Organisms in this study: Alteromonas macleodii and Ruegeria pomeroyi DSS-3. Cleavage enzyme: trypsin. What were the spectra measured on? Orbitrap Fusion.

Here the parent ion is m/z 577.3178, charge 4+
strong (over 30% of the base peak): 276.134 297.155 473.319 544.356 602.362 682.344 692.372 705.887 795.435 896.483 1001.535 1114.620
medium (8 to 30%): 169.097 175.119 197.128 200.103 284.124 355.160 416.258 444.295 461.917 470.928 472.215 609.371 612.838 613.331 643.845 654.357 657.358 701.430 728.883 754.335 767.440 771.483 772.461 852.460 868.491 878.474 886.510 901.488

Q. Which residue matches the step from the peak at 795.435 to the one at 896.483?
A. Subtraction gives 101.048, which matches the residue mass of threonine (T) (101.048).

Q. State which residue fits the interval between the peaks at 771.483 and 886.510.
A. The step is 115.027; aspartate (D) has residue mass 115.027 and matches it.

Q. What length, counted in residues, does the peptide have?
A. Number of residues: 21.

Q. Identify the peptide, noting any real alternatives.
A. ADERPLLTPAQIDDNIAGIRK (confidence 99%)

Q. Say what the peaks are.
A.
y4 473.319
y5 544.356
y7 771.483
y8 886.510
y9 1001.535
y10 1114.620
y12^2 657.358
y13^2 705.887
y13^3 470.928
b4 472.215
b7 795.435
b8 896.483
y8-18 868.491
y11-18^2 612.838
y11-17^2 613.331
b5-18^2 276.134
b8-18 878.474
a7 767.440
int(PA) 169.097
int(AQ) 200.103
int(PAQ) 297.155